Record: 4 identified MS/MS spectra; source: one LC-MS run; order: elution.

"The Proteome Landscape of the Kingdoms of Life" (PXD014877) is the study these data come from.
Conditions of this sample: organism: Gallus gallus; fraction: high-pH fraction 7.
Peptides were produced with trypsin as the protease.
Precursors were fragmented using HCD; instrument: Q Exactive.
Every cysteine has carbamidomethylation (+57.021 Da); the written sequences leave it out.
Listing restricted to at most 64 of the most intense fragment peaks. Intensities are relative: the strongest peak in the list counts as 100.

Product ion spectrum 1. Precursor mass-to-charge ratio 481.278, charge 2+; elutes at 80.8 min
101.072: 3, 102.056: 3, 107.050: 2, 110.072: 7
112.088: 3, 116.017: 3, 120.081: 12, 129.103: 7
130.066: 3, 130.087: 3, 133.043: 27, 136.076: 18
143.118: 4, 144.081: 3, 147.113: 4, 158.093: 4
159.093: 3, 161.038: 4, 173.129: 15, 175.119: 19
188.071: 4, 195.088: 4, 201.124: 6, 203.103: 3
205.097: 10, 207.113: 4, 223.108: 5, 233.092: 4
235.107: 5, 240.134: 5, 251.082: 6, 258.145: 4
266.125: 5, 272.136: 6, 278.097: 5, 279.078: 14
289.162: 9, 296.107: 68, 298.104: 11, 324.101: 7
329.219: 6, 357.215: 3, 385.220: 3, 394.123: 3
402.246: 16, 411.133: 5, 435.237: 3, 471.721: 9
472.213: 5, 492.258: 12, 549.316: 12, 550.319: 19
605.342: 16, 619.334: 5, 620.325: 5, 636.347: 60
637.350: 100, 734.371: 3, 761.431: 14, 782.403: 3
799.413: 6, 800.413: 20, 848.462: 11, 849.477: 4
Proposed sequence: ISGVIGPYR
Assignment confidence: 0.95
Other candidates: none found
Intensity explained: 21%
Annotated peaks: 175.12 y1; 435.24 y3; 492.26 y4; 605.34 y5; 761.43 y7; 848.46 y8; 201.12 b2; 258.15 b3; 357.22 b4; 158.09 y1-NH3; 240.13 b3-H2O; 173.13 a2; 329.22 a4; 112.09 imm R-NH3; 136.08 imm Y

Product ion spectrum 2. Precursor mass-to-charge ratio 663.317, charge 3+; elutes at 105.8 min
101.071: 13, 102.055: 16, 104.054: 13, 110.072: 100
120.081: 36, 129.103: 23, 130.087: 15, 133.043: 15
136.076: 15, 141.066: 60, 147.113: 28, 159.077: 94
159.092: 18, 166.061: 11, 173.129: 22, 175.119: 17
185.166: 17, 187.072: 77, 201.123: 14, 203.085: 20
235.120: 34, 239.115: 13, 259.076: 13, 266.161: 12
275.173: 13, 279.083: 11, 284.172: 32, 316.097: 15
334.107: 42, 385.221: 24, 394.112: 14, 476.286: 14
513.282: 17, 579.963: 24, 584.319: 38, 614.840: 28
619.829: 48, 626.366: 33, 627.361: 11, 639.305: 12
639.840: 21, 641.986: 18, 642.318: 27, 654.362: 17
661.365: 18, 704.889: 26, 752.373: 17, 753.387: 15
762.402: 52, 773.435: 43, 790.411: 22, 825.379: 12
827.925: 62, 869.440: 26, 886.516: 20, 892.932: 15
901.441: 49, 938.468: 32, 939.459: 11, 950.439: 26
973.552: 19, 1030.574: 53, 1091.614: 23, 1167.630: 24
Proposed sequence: GEM[Oxidation]MDLQHGSLFLQTHK
Assignment confidence: 0.99
Other candidates: none found
Intensity explained: 67% | From protein: L-lactate dehydrogenase B chain (LDHB, P00337) | Species: Gallus gallus
Annotated peaks: 147.11 y1; 284.17 y2; 385.22 y3; 513.28 y4; 626.37 y5; 773.44 y6; 886.52 y7; 973.55 y8; 1030.57 y9; 1167.63 y10; 584.32 y10^2; 704.89 y12^2; 762.40 y13^2; 827.93 y14^2; 901.44 y15^2; 187.07 b2; 334.11 b3; 129.10 y1-H2O; 130.09 y1-NH3; 266.16 y2-H2O; 639.84 y11-NH3^2; 869.44 y15-CH4SO^2; 892.93 y15-NH3^2; 316.10 b3-H2O; 159.08 a2; 641.99 parent-CH4SO^3; 173.13 internal-SL-CO; 201.12 internal-SL; 239.12 internal-TH; 279.08 internal-M[Oxidation]M; 394.11 internal-M[Oxidation]MD; 101.07 imm Q; 102.06 imm E; 104.05 imm M; 110.07 imm H; 120.08 imm F; 642.32 parent-CH4SO^3 isotope

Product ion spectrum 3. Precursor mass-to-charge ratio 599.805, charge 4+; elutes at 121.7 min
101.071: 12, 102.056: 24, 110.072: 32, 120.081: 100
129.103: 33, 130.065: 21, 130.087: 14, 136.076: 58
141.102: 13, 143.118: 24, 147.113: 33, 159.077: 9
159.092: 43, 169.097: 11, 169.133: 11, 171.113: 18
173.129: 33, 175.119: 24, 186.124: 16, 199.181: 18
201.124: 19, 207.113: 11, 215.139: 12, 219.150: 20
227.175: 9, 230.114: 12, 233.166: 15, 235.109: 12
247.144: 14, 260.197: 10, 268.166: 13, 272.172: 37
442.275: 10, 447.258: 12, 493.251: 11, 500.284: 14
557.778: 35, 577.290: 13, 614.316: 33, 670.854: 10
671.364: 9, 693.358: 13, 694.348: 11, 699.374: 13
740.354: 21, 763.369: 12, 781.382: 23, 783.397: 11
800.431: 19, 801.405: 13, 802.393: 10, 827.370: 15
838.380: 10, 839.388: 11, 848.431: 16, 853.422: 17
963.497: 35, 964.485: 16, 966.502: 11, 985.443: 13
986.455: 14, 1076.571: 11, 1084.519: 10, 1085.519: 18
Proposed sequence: HVLWHPSQELLASASYDDTVK
Assignment confidence: 0.90
Other candidates: none found
Intensity explained: 36% | From protein: Probable cytosolic iron-sulfur protein assembly protein CIAO1 (CIAO1, A0A8D1EAG5) | Species: Sus scrofa
Annotated peaks: 147.11 y1; 577.29 y5; 740.35 y6; 827.37 y7; 985.44 y9; 493.25 b8^2; 557.78 b9^2; 614.32 b10^2; 670.85 b11^2; 129.10 y1-H2O; 130.09 y1-NH3; 853.42 y16-H2O^2; 230.11 internal-ASA; 101.07 imm Q; 102.06 imm E; 110.07 imm H; 136.08 imm Y; 159.09 imm W; 986.46 y9 isotope

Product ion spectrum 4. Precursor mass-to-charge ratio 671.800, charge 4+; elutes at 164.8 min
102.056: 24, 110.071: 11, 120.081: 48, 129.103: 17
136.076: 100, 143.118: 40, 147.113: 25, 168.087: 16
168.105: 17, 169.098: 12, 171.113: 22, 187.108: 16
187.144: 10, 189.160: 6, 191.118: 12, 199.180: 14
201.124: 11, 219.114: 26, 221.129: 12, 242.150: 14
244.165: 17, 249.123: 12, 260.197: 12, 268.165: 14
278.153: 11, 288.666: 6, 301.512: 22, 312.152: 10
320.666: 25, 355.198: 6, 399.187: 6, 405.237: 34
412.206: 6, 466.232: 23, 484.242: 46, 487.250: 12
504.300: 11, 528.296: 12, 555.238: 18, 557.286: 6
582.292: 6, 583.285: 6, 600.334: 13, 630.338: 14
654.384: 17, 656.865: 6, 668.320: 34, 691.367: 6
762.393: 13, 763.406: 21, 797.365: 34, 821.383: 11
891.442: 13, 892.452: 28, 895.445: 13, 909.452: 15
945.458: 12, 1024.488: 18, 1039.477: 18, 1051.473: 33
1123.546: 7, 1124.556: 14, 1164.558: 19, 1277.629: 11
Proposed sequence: M[Oxidation]VHNGIEYGDM[Oxidation]QLICEAYHLMK
Assignment confidence: 0.85
Other candidates: none found
Intensity explained: 36%
Annotated peaks: 147.11 y1; 278.15 y2; 528.30 y4; 691.37 y5; 762.39 y6; 891.44 y7; 1051.47 y8; 1164.56 y9; 1277.63 y10; 555.24 b5; 668.32 b6; 797.37 b7; 399.19 b7^2; 129.10 y1-H2O; 219.11 a2; 102.06 imm E; 110.07 imm H; 136.08 imm Y